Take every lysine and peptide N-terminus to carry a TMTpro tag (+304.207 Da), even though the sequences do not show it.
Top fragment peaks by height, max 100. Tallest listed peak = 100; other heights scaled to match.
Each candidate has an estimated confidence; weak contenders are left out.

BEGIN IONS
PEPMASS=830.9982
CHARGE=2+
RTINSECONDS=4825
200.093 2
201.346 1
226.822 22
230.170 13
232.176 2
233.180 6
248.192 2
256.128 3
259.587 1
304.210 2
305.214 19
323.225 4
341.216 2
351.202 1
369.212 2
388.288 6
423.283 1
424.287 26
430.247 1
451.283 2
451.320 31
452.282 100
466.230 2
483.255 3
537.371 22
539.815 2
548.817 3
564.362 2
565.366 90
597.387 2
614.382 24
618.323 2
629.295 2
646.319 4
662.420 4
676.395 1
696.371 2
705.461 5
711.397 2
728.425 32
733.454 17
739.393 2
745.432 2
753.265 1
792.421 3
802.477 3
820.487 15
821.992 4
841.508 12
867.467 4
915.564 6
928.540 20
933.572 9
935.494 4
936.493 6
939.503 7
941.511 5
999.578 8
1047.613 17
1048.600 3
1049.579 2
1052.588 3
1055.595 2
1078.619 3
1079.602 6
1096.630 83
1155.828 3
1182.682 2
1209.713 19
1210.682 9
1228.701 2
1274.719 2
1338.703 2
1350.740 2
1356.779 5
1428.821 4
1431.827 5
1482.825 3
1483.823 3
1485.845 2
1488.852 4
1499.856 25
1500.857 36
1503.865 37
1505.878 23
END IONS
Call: FLPASLNYK
Confidence: 99%
Other possibilities: none in contention
PTMs: only the fixed ones | Chemical formula: C67[13C]14H127N13[15N]4O19 | Intensity explained: 68% | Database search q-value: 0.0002
Annotation: 451.320: y1, 614.382: y2, 728.425: y3, 841.508: y4, 928.540: y5, 999.578: y6, 1096.630: y7, 548.817: y7²⁺, 1209.713: y8, 452.282: b1, 565.366: b2, 662.420: b3, 733.454: b4, 820.487: b5, 933.572: b6, 1047.613: b7, 1210.682: b8, 711.397: y3-NH3, 1078.619: y7-H2O, 1079.602: y7-NH3, 539.815: y7-H2O²⁺, 802.477: b5-H2O, 915.564: b6-H2O, 424.287: a1, 537.371: a2, 705.461: a4, 1182.682: a8, 821.992: precursor-H2O²⁺, 256.128: internal PAS, 369.212: internal LPAS, 483.255: internal PASLN, 646.319: internal PASLNY, 305.214: whole tag

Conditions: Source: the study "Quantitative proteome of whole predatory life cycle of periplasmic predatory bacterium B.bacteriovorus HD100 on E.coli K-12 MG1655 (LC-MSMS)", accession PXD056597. Biological source: Bdellovibrio bacteriovorus HD100. Experimental condition: strain: HD100 and K-12 MG1655; material: cell pellet; genotype: wild type; medium: Ca/HEPES buffer. Digestion: trypsin. Data acquired on Orbitrap Fusion Lumos.